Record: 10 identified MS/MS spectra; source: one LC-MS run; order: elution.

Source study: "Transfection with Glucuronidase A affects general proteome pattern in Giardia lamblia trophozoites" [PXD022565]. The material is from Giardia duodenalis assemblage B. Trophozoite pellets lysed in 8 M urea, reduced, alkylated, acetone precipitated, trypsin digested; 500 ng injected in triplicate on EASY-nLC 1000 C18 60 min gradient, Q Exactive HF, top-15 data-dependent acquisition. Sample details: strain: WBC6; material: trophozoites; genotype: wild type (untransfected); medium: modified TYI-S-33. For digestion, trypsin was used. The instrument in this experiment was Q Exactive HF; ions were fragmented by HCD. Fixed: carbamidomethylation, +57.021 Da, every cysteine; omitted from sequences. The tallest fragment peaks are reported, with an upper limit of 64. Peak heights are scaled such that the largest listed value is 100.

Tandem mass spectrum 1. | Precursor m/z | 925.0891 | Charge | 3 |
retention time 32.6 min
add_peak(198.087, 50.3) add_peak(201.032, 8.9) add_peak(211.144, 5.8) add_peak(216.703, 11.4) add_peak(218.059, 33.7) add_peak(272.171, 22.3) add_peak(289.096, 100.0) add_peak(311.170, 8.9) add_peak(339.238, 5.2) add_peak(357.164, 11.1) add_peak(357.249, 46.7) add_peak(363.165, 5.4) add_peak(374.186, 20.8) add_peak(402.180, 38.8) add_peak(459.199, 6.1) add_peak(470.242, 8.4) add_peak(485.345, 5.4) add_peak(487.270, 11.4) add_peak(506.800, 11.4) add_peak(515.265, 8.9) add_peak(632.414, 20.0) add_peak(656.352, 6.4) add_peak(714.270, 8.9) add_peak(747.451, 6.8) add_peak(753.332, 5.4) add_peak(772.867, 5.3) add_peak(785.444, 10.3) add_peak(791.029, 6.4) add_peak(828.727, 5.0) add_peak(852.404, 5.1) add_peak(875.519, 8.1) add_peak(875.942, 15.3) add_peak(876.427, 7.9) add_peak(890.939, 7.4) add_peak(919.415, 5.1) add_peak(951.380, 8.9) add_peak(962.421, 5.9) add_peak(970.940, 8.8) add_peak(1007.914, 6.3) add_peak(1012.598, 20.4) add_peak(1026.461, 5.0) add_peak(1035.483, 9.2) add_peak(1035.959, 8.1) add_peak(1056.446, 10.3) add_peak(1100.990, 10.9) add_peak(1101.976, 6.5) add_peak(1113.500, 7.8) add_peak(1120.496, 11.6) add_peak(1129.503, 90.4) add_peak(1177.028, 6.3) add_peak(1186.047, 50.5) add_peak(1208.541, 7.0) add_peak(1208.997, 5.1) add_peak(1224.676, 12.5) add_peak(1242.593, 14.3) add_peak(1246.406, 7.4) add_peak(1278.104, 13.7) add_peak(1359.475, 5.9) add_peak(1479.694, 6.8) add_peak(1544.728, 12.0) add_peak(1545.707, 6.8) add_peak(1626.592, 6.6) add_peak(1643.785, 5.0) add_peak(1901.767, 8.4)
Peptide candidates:
1) GCALLGMECHVCCPDHKDFKPIK isolated at M+1 (99%)
Formula: C117H186N34O34S5
Theoretical neutral mass: 2771.2474 Da
Cleavages seen: 16 of 22
Taxon: Giardia duodenalis
Annotated peaks: [(289.096, "b3"), (1129.503, "y18(2+)"), (1186.047, "y19(2+)"), (357.249, "y3"), (402.180, "b4"), (218.059, "b2"), (374.186, "a4"), (1012.598, "y8"), (632.414, "y5"), (1242.593, "y20(2+)"), (1278.104, "y21(2+)"), (1224.676, "y10"), (1544.728, "y12"), (1120.496, "y18-H2O(2+)"), (506.800, "y8(2+)"), (487.270, "a5"), (1100.990, "y17(2+)"), (1035.483, "y16(2+)"), (515.265, "b5"), (970.940, "y15(2+)"), (890.939, "y14(2+)"), (747.451, "y6"), (1177.028, "y19-H2O(2+)"), (962.421, "y15-NH3(2+)"), (211.144, "int. PI"), (485.345, "y4"), (772.867, "y12(2+)"), (339.238, "y3-H2O"), (852.404, "y21(3+)"), (828.727, "y20(3+)"), (1643.785, "y13"), (1026.461, "y16-H2O(2+)")]

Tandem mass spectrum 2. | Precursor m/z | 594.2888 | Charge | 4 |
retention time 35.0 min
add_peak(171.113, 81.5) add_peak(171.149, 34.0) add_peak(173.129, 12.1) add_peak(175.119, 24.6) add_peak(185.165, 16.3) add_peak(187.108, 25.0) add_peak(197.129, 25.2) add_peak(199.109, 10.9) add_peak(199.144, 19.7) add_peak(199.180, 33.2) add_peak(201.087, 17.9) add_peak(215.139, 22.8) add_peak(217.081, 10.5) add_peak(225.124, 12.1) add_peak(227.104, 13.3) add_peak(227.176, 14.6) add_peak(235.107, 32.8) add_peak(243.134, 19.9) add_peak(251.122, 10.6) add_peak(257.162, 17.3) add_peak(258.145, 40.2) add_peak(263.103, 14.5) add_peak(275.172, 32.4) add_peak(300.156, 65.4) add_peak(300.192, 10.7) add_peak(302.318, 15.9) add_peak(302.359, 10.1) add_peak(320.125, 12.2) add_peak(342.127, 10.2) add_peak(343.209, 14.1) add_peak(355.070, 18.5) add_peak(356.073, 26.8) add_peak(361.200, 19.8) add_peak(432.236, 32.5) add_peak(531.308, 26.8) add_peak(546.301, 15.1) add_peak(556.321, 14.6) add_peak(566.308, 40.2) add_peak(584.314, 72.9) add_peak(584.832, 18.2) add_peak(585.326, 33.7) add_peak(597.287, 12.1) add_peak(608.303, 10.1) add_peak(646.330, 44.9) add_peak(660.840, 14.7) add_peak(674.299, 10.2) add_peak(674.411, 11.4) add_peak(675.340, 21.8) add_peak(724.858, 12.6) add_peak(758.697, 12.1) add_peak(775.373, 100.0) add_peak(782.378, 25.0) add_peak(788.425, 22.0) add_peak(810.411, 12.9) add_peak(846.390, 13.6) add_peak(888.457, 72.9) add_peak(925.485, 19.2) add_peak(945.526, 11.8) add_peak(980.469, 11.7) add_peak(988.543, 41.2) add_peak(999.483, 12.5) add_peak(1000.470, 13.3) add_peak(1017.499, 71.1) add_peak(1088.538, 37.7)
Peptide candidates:
1) VSRPGSPEDEAQRLDQAFDQK isolated at M+1 (85%)
Formula: C99H157N31O37
Theoretical neutral mass: 2372.1357 Da
Cleavages seen: 8 of 20
Annotated peaks: [(584.314, "b6"), (566.308, "b6-H2O"), (258.145, "y2-NH3"), (275.172, "y2"), (782.378, "y13(2+)"), (187.108, "b2"), (257.162, "y2-H2O"), (556.321, "a6"), (343.209, "b3"), (810.411, "b8"), (724.858, "y12(2+)"), (597.287, "y15(3+)"), (758.697, "y20(3+)"), (608.303, "y5")]

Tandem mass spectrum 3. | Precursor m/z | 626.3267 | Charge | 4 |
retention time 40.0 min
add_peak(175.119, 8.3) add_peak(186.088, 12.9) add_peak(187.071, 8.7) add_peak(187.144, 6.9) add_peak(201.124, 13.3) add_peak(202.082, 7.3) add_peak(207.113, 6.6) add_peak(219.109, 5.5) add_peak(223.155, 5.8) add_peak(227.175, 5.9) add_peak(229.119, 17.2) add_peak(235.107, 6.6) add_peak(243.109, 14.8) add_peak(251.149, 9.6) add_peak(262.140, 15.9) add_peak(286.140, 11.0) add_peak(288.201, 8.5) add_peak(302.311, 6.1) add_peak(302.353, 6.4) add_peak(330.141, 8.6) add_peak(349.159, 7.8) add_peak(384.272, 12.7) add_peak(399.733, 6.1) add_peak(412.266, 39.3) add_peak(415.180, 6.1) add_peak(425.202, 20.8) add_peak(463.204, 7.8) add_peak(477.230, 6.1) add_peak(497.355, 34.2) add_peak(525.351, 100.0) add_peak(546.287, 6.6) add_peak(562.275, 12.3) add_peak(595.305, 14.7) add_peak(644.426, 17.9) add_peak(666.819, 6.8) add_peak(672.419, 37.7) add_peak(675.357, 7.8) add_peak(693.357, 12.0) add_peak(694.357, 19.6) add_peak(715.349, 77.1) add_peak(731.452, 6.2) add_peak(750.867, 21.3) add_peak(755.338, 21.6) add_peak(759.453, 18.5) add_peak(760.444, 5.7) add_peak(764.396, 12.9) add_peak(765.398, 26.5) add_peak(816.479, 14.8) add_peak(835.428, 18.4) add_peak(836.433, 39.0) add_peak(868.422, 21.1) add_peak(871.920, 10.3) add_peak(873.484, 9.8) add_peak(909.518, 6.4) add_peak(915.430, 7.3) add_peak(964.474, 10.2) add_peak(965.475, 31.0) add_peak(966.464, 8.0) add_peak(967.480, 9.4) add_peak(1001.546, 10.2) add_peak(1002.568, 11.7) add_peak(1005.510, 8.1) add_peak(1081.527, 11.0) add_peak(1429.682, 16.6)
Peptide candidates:
1) RVGVIFSGGQAPGGHNVLCGLYDK isolated at M+1 (99%)
Formula: C110H173N33O32S
Theoretical neutral mass: 2500.2645 Da
Cleavages seen: 16 of 23
Taxon: Giardia duodenalis
Annotated peaks: [(525.351, "b5"), (715.349, "y13(2+)"), (412.266, "b4"), (672.419, "b6"), (497.355, "a5"), (755.338, "y6"), (750.867, "y14(2+)"), (868.422, "y7"), (425.202, "y3"), (759.453, "b7"), (644.426, "a6"), (1429.682, "y13"), (262.140, "y2"), (243.109, "int. GGQ"), (816.479, "b8"), (595.305, "y5"), (186.088, "int. GQ"), (384.272, "a4"), (562.275, "int. PGGHNV"), (1081.527, "y9"), (871.920, "y17(2+)"), (1001.546, "b10"), (873.484, "b9"), (967.480, "y8"), (330.141, "int. SGGQ"), (463.204, "int. PGGHN"), (349.159, "int. PGGH"), (915.430, "y18(2+)"), (202.082, "int. SGG"), (666.819, "y12(2+)"), (235.107, "int. FS"), (207.113, "int. FS-CO"), (731.452, "a7"), (399.733, "b8-H2O(2+)"), (477.230, "y13(3+)")]

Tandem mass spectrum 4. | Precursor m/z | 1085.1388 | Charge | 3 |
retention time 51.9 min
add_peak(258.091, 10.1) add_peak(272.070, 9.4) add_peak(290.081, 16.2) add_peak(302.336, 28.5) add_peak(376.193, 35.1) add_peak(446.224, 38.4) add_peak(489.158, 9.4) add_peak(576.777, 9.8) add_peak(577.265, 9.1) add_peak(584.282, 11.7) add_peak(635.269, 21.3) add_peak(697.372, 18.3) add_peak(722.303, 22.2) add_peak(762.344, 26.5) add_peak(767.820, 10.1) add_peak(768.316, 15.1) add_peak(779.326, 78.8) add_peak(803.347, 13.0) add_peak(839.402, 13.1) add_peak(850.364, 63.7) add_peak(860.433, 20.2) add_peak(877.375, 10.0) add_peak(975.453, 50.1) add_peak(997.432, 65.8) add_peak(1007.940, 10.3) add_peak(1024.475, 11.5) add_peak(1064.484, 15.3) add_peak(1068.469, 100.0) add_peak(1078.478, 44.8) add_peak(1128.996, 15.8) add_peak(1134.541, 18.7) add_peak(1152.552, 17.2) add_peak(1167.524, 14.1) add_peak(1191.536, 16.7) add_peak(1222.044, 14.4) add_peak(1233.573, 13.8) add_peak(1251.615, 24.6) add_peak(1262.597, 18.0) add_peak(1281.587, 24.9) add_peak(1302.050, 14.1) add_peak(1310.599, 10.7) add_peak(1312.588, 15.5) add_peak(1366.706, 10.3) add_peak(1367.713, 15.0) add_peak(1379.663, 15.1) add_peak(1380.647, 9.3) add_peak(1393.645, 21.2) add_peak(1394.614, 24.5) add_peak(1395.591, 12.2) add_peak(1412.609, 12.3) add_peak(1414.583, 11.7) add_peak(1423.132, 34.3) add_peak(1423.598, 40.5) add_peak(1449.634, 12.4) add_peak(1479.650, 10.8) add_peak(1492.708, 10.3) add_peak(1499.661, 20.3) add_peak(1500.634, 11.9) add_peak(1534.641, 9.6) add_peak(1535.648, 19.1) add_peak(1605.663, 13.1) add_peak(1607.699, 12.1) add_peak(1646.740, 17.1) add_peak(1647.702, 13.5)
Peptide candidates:
1) LAHDFLYDPCCAAAFSMNVAFAGSGSDSNR isolated at M+2 (99%)
Formula: C139H203N39O46S3
Theoretical neutral mass: 3250.3907 Da
Cleavages seen: 17 of 29
Annotated peaks: [(1068.469, "y11"), (779.326, "y8"), (997.432, "y10"), (850.364, "y9"), (975.453, "b8"), (1078.478, "p-H2O(3+)"), (376.193, "y3"), (1281.587, "y13"), (1394.614, "y14-H2O"), (722.303, "y7"), (635.269, "y6"), (1499.661, "y15"), (860.433, "b7"), (1535.648, "b13 isotope"), (697.372, "b6"), (1646.740, "y16"), (768.316, "b13(2+) isotope"), (1167.524, "y12"), (1605.663, "b14"), (803.347, "b14(2+)"), (1412.609, "y14"), (1395.591, "y14-NH3"), (584.282, "b5"), (767.820, "b13(2+)"), (258.091, "int. PC"), (1534.641, "b13"), (489.158, "int. PCCA")]

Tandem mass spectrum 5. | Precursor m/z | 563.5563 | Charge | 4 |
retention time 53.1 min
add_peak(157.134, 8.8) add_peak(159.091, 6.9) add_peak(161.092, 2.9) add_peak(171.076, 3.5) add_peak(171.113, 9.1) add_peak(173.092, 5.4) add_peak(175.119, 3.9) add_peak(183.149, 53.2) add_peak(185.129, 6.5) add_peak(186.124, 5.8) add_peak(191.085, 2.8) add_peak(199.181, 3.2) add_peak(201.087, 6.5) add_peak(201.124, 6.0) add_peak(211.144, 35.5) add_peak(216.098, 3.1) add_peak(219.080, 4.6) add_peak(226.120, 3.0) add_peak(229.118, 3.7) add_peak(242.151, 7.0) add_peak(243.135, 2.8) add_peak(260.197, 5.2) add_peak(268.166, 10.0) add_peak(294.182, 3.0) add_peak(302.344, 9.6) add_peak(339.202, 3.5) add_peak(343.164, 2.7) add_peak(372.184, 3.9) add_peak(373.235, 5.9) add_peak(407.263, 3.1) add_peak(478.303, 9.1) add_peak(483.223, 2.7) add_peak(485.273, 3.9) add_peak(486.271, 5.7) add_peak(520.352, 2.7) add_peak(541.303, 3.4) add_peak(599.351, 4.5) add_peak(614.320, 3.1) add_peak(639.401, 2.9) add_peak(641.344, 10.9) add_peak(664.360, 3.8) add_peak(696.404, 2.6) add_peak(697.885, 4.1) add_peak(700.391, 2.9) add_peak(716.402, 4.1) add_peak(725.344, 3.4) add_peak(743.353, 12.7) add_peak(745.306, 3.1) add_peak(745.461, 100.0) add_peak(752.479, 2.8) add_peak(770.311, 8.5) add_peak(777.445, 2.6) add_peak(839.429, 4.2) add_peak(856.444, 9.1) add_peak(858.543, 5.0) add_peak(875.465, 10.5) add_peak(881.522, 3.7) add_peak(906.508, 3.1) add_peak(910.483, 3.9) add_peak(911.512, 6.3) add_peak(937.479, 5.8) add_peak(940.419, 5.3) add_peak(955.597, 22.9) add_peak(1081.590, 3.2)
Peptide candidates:
1) DKQIEELLAEAEELKNHIK isolated at M+1 (99%)
Formula: C98H164N26O34
Theoretical neutral mass: 2249.1903 Da
Cleavages seen: 11 of 18
Annotated peaks: [(743.353, "b6"), (641.344, "y11(2+)"), (856.444, "b7"), (260.197, "y2"), (839.429, "b7-NH3"), (697.885, "y12(2+)"), (372.184, "b3"), (485.273, "b4"), (881.522, "y7"), (541.303, "y9(2+)"), (725.344, "b6-H2O"), (1081.590, "y9"), (614.320, "b5"), (226.120, "b2-H2O"), (639.401, "y5"), (243.135, "b4(2+)"), (752.479, "y6")]

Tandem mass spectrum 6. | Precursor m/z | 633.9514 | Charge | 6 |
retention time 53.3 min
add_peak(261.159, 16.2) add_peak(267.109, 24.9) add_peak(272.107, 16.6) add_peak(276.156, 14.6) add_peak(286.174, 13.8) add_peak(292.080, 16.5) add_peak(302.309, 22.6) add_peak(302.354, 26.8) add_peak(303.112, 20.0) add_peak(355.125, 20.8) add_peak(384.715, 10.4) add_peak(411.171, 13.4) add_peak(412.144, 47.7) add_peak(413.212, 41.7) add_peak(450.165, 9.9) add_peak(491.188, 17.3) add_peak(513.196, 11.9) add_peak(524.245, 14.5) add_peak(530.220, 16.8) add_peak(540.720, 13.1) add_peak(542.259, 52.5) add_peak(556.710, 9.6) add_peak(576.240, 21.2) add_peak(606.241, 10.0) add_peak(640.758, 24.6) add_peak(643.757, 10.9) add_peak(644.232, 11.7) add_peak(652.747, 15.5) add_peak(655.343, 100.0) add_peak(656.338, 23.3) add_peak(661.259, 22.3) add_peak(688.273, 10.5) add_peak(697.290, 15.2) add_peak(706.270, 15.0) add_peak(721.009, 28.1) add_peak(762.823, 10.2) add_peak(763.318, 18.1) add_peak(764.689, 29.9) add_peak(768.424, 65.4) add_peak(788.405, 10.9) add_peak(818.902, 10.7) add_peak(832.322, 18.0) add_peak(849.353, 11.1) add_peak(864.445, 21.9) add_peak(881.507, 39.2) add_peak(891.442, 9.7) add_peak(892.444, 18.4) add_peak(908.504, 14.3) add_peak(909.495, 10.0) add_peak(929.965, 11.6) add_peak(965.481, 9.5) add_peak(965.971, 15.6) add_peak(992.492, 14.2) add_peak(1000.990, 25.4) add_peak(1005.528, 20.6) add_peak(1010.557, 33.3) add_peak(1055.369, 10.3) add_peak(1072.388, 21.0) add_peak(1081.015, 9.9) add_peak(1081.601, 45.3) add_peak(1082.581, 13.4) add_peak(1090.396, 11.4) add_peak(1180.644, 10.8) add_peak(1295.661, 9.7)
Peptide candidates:
1) EENGMKDNDGMTALMCAAMHGHTDVAELLLEHEK isolated at M+1 (98%)
Formula: C155H249N45O56S5
Theoretical neutral mass: 3796.6623 Da
Cleavages seen: 17 of 33
Annotated peaks: [(655.343, "y5"), (768.424, "y6"), (542.259, "y4"), (412.144, "b4-H2O"), (1081.601, "y9"), (413.212, "y3"), (881.507, "y7"), (1010.557, "y8"), (764.689, "y20(3+)"), (721.009, "y19(3+)"), (1000.990, "y18(2+)"), (267.109, "int. EH"), (864.445, "y15(2+)"), (1072.388, "b10-H2O"), (355.125, "b3-H2O"), (303.112, "int. NGM"), (292.080, "int. MC"), (652.747, "b12-H2O(2+)"), (276.156, "y2"), (524.245, "y4-H2O"), (992.492, "y18-NH3(2+)"), (286.174, "int. TAL"), (929.965, "y16(2+)"), (1090.396, "b10"), (1180.644, "y10"), (688.273, "b13-H2O(2+)"), (384.715, "y6(2+)"), (1081.015, "y19(2+)"), (1295.661, "y11"), (965.481, "y17(2+)")]

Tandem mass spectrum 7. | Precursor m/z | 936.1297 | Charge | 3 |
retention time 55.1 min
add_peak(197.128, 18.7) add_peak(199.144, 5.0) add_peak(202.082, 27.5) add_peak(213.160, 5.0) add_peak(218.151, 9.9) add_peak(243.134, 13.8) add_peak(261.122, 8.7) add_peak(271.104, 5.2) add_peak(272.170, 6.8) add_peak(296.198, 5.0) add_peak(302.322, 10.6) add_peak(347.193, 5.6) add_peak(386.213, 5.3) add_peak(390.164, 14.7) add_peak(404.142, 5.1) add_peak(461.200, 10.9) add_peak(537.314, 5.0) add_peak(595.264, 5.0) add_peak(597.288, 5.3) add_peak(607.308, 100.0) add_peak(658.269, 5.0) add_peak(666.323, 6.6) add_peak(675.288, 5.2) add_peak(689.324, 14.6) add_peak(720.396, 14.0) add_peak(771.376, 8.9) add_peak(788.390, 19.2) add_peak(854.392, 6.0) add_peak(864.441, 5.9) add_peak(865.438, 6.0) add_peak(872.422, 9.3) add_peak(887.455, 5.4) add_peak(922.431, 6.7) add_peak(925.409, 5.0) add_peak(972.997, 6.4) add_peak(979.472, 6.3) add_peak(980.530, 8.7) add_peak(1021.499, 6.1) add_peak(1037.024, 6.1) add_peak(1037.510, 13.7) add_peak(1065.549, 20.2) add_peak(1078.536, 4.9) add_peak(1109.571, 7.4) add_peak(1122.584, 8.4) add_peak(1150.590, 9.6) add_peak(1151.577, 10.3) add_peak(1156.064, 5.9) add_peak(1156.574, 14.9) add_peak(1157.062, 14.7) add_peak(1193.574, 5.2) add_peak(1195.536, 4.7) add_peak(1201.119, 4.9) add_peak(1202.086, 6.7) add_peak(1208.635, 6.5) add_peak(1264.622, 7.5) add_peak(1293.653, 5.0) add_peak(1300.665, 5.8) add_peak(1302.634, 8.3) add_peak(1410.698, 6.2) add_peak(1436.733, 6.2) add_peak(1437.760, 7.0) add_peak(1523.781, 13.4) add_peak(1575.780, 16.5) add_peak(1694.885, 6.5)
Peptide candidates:
1) NSSDTGLGGAASGGHVDIVEFLIPYEAK isolated at M+2 (90%)
Formula: C123H190N32O43
Theoretical neutral mass: 2803.3665 Da
Cleavages seen: 13 of 27
Annotated peaks: [(607.308, "y5"), (202.082, "b2"), (1065.549, "y21(2+)"), (390.164, "int. PYE"), (720.396, "y6"), (461.200, "int. PYEA"), (218.151, "y2"), (1150.590, "y23(2+)"), (980.530, "y8"), (261.122, "a3"), (1109.571, "y9"), (1208.635, "y10"), (972.997, "y18(2+)"), (1037.024, "y20(2+)"), (347.193, "y3"), (271.104, "b3-H2O"), (675.288, "b7"), (404.142, "b4"), (213.160, "int. IV"), (658.269, "b7-NH3"), (1293.653, "y26-NH3(2+)"), (1201.119, "y24(2+)")]

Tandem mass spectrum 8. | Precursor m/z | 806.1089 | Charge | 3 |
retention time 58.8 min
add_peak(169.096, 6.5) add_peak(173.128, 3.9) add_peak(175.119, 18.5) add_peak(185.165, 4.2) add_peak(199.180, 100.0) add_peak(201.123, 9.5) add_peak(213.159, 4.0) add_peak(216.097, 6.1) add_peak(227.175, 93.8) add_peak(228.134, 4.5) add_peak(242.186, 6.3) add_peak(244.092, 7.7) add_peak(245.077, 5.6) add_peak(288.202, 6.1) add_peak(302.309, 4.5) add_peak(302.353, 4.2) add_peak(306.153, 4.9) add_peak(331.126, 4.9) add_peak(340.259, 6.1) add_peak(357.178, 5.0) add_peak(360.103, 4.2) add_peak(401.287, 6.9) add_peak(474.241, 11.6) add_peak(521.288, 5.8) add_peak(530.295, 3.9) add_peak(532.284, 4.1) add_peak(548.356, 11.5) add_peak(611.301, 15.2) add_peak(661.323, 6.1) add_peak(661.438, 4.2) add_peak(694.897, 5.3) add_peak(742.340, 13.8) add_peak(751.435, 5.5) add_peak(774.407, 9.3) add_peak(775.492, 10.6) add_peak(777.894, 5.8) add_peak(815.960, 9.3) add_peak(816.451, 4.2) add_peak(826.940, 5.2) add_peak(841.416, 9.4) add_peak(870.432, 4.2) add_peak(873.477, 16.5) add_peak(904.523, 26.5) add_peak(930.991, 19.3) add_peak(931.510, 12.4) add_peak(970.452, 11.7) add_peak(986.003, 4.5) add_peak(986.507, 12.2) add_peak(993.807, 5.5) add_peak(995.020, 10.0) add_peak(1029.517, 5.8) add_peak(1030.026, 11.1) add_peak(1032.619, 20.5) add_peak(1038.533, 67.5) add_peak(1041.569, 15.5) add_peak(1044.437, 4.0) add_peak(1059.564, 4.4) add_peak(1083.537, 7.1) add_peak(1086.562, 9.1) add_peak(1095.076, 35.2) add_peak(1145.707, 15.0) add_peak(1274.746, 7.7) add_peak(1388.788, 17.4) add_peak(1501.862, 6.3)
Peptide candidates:
1) LLISQDDELNELKENLFLLR isolated at M+1 (99%)
Formula: C108H179N27O35
Theoretical neutral mass: 2414.3057 Da
Cleavages seen: 17 of 19
Annotated peaks: [(199.180, "a2"), (227.175, "b2"), (1038.533, "y17(2+)"), (1095.076, "y18(2+)"), (904.523, "y7"), (1032.619, "y8"), (930.991, "y15(2+)"), (175.119, "y1"), (1388.788, "y11"), (873.477, "y14(2+)"), (1145.707, "y9"), (986.507, "y16-NH3(2+)"), (548.356, "y4"), (1030.026, "y17-NH3(2+)"), (995.020, "y16(2+)"), (201.123, "int. IS"), (815.960, "y13(2+)"), (1086.562, "y18-NH3(2+)"), (1274.746, "y10"), (244.092, "int. QD"), (401.287, "y3"), (242.186, "int. LK"), (1501.862, "y12"), (340.259, "b3"), (216.097, "int. SQ"), (288.202, "y2"), (1029.517, "y17-H2O(2+)"), (245.077, "int. DE"), (751.435, "y12(2+)"), (694.897, "y11(2+)"), (357.178, "int. ELN"), (331.126, "int. SQD"), (986.003, "y16-H2O(2+)"), (228.134, "int. LN"), (661.438, "y5"), (360.103, "int. DDE"), (173.128, "int. IS-CO")]

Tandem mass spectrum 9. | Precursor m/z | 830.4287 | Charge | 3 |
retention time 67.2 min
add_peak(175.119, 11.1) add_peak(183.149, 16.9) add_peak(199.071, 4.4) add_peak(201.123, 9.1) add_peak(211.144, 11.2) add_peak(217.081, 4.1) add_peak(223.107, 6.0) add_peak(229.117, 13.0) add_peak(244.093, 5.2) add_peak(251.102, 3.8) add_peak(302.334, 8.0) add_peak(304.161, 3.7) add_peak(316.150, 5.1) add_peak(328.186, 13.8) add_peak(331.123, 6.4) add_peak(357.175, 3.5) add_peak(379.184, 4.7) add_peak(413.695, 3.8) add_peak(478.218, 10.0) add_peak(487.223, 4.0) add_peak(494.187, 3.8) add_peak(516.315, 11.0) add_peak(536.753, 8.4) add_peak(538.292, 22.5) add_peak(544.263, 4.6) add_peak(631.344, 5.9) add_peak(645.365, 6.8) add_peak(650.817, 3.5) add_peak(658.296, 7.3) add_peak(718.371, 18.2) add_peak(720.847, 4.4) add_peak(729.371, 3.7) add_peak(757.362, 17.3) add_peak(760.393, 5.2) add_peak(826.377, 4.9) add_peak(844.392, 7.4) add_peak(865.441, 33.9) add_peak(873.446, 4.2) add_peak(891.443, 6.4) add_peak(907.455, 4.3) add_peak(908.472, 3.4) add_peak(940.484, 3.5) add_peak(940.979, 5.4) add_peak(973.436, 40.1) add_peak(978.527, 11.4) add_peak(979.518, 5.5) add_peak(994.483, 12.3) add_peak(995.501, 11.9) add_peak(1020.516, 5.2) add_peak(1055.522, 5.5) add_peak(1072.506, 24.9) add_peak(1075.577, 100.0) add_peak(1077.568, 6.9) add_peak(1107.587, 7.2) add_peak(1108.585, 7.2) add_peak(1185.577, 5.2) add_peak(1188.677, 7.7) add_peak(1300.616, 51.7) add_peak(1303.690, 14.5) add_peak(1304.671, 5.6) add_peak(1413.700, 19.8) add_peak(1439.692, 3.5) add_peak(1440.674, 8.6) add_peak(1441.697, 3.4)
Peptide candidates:
1) RGEEWVSEVLDLPLFSDLVER isolated at M+1 (99%)
Formula: C112H174N28O36
Theoretical neutral mass: 2487.2646 Da
Cleavages seen: 15 of 20
Annotated peaks: [(1075.577, "y9"), (1300.616, "b11"), (973.436, "b8"), (865.441, "y7"), (1072.506, "b9"), (538.292, "y9(2+)"), (1413.700, "b12"), (718.371, "y6"), (757.362, "b6"), (183.149, "int. LP-CO"), (1303.690, "y11"), (328.186, "int. VLD"), (229.117, "int. EV"), (978.527, "y8"), (211.144, "int. LP"), (175.119, "y1"), (516.315, "y4"), (478.218, "b8-H2O(2+)"), (201.123, "int. EV-CO"), (536.753, "b9(2+)"), (1188.677, "y10"), (844.392, "b7"), (658.296, "b5"), (631.344, "y5"), (1185.577, "b10"), (316.150, "int. VSE"), (826.377, "b7-H2O"), (379.184, "b6(2+)"), (199.071, "int. SE-H2O"), (217.081, "int. SE"), (487.223, "b8(2+)"), (413.695, "b7-H2O(2+)"), (729.371, "a6"), (304.161, "y2"), (650.817, "b11(2+)")]

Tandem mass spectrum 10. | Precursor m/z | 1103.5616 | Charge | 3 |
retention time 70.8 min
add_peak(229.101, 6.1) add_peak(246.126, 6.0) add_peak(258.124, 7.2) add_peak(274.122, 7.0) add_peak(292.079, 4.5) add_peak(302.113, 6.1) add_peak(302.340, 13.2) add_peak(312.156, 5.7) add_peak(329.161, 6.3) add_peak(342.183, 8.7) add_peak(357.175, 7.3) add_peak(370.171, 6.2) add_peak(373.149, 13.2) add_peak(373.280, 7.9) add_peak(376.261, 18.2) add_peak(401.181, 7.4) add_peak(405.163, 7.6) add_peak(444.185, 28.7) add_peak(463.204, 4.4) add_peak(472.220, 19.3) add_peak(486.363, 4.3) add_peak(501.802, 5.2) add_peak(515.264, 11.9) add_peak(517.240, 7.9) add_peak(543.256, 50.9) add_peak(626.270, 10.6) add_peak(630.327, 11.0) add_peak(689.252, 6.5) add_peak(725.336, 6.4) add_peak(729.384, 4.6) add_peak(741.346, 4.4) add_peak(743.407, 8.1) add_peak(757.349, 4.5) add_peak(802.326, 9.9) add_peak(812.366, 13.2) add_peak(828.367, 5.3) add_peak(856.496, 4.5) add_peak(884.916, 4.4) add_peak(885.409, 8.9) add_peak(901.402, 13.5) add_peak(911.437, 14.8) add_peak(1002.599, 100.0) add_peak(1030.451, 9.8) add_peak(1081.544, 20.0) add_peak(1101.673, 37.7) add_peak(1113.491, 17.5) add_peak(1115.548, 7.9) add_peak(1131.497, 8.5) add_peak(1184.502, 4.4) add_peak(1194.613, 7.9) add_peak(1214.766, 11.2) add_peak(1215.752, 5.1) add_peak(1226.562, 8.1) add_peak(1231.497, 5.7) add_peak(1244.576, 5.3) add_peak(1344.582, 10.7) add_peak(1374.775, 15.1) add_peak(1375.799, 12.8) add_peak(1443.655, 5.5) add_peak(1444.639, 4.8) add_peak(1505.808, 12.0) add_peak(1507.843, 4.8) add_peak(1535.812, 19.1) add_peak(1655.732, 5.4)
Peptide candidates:
1) VDWAAPTDCSQIVETLM[Oxidation]CIVPSNAFILLK isolated at M+1 (90%)
Formula: C147H235N35O45S3
Theoretical neutral mass: 3306.6338 Da
Cleavages seen: 13 of 28
Annotated peaks: [(1002.599, "y9"), (543.256, "b5"), (1101.673, "y10"), (444.185, "int. DWAA"), (472.220, "b4"), (1374.775, "y12"), (373.149, "int. DWA"), (515.264, "a5"), (1214.766, "y11"), (630.327, "int. PSNAFI"), (1344.582, "b12"), (517.240, "int. PSNAF"), (373.280, "y3"), (401.181, "b3"), (689.252, "int. PTDCSQ"), (329.161, "int. WAA"), (370.171, "int. PSNA"), (1231.497, "b11"), (1443.655, "b13"), (1655.732, "b15-H2O"), (501.802, "y9(2+)"), (741.346, "b7"), (486.363, "y4")]